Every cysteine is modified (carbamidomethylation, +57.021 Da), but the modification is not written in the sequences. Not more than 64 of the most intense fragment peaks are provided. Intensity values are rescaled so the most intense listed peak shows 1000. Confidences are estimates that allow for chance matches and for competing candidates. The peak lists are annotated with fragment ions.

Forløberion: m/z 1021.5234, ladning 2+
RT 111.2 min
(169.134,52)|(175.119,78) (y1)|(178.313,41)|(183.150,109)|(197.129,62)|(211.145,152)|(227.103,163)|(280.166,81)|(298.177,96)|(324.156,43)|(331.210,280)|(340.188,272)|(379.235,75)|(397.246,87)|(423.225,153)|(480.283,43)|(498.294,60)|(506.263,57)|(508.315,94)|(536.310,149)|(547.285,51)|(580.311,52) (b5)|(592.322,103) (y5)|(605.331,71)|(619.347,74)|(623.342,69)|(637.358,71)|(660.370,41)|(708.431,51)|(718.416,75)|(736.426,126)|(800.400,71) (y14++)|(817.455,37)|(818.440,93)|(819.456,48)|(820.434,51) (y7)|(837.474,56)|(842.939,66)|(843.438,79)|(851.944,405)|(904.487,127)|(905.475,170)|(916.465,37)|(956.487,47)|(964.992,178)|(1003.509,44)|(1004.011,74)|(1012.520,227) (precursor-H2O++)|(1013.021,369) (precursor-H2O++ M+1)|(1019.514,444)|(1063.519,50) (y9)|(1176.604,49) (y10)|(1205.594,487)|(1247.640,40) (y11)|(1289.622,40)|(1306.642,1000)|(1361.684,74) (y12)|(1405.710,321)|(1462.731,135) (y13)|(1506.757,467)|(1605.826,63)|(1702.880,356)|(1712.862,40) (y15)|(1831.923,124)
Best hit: ELSLHTNALQDLDGNVFR
ID confidence: 0.99
Mods: none
Formula: C88H140N26O30
Monoisotopic mass: 2041.0229 Da
Precursor mass error: +4.6 ppm
Matched intensity: 15%
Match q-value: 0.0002
Protein: Leucine-rich repeat-containing protein 15 (LRRC15, Q8TF66)
Protein's organism: Homo sapiens
Precursor neutral mass: 2041.032 Da
Order taken from the database: E1-S3, Q10-D11, L12-D13, G14-F17

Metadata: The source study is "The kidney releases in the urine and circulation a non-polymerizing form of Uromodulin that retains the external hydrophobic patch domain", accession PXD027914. Source organism: Homo sapiens. The sample: method: Orbitrap Fusion Lumos, trypsin digest, EThcD. Digested with trypsin. Precursor fragmentation: HCD.